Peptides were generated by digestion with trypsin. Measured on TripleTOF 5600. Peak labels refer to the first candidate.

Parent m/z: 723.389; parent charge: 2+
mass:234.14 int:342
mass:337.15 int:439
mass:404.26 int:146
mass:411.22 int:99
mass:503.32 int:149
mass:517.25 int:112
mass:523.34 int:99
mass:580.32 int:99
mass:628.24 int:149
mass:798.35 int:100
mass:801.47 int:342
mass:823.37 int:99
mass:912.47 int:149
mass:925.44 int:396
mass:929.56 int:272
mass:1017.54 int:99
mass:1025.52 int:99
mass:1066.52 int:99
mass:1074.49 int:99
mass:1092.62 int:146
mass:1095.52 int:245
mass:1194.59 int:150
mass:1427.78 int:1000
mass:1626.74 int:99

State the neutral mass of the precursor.
Evaluating 2 × (m/z − 1.00728) gives 1444.763 Da.

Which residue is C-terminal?
Lysine, K.

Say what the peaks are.
234.14 (y2 +SK), 404.26 (y4 +AV), 503.32 (y5 +V), 801.47 (y8 +GLQ), 929.56 (y9 +Q), 1092.62 (y10 +Y), 517.25 (b4), 337.15 (b3-NH3), 925.44 (b8-H2O), 1025.52 (b9-NH3)

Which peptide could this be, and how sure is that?
QPQYQGLQVAVSK - very high, 99%

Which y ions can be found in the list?
y2, y4, y5, y8, y9 and y10.

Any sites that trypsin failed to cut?
There are none.